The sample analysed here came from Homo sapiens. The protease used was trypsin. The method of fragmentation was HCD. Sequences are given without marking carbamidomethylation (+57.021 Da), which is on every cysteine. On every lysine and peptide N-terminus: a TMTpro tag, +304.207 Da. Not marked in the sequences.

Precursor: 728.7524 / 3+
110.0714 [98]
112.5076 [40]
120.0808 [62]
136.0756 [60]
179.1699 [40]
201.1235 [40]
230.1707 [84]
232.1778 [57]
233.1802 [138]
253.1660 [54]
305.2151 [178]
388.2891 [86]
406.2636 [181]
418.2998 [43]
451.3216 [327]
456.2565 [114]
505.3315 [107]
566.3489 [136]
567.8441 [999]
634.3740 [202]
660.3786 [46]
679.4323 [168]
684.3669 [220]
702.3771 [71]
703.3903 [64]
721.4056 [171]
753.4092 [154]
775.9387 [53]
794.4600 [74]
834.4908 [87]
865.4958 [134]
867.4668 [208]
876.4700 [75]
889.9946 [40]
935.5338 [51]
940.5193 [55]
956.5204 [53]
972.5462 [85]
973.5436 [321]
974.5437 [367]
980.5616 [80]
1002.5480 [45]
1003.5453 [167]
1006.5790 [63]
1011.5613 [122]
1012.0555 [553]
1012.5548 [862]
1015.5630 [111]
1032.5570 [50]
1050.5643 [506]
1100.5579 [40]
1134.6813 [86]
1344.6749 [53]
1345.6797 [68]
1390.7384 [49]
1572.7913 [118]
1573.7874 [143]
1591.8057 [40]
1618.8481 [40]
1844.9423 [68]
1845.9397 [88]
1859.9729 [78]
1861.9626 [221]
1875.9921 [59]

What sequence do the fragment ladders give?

Precursor m/z = 728.7524, charge = 3+, neutral mass = 2183.235 Da.

y series, C-terminal end first, starting from the mass of water plus a proton (19.018):
y1 451.3216: +432.3038 = K(+304.21)
y2 566.3489: +115.0273 = D
y3 679.4323: +113.0834 = L/I
y4 794.4600: +115.0277 = D
y5 865.4958: +71.0358 = A
y7 1134.6813: +269.1855 = maybe L/I + R; order not shown
Last y ion to MH+: 1049.56 = an unread stretch

b ions read from the N-terminal end; the starting point is a proton (1.007):
b1 406.2636: +405.2563 = T with the terminal +304.21
b2 505.3315: +99.0679 = V
b3 634.3740: +129.0425 = E
b4 721.4056: +87.0316 = S
b5 834.4908: +113.0852 = L/I
b6 935.5338: +101.0430 = T
b7 1050.5643: +115.0305 = D

Reading, N- to C-terminus: TVESLTD(269.1855 Da)ADLDK (unresolved stretches are given as masses). I and L are not distinguished.

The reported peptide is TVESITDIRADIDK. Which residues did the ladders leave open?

269.1855 = IR (calculated 269.185)
Its calculated mass is 2183.229 Da, and the precursor gives 2183.235.

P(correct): 0.99
Fragment assignments: 201.12 SI internal | 305.22 cleaved tag | 406.26 b1 | 451.32 y1 | 456.26 DIRA internal | 505.33 b2 | 566.35 y2 | 567.84 y7^2 | 634.37 b3 | 660.38 b9^2 | 679.43 y3 | 703.39 b4-H2O | 721.41 b4 | 753.41 b11^2 | 775.94 y11^2 | 794.46 y4 | 834.49 b5 | 865.50 y5 | 867.47 b13^2 | 889.99 y13^2 | 935.53 b6 | 1032.56 b7-H2O | 1050.56 b7 | 1134.68 y7